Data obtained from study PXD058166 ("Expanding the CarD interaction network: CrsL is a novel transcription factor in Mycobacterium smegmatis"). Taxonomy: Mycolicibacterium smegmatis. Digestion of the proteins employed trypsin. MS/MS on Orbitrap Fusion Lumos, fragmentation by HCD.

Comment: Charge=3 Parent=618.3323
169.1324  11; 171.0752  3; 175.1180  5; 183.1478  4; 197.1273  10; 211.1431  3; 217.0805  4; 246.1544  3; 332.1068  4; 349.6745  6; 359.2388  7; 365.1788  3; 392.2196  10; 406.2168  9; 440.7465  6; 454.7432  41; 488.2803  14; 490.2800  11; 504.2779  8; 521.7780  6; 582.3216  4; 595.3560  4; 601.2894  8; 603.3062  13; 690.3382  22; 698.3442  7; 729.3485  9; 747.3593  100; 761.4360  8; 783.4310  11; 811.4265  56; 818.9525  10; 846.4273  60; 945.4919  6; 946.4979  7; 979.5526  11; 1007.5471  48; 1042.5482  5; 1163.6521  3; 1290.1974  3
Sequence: TDDLRPIPVVGSDELAR
Probability: 99%
Modifications: none
Chemical formula: C79H133N23O28
Precursor error: +3.3 ppm
Matched intensity: 93%
Bonds covered: 14 of 16
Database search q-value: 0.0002
From protein: Signal transduction histidine-protein kinase/phosphatase MprB (mprB, A0R3I7)
Protein's organism: Mycolicibacterium smegmatis
Observed mass: 1851.975 Da
Order not shown by the fragments: T1-D2, L4-R5
Annotated peaks: internal-PV-CO 169.13 | y1 175.12 | internal-PI-CO 183.15 | internal-PV 197.13 | internal-PI 211.14 | b2 217.08 | y2 246.15 | b3 332.11 | b6(2+) 349.67 | y3 359.24 | y7-H2O(2+) 365.18 | b7(2+) 406.22 | b8(2+) 454.74 | y4 488.28 | b9(2+) 504.28 | y10(2+) 521.78 | b11(2+) 582.32 | b5 601.29 | y5 603.31 | y6 690.34 | b6 698.34 | y7-H2O 729.35 | y7 747.36 | y14(2+) 761.44 | a7 783.43 | b7 811.43 | y15(2+) 818.95 | y8 846.43 | y9 945.49 | y9+i 946.50 | a9 979.55 | b9 1007.55 | y10 1042.55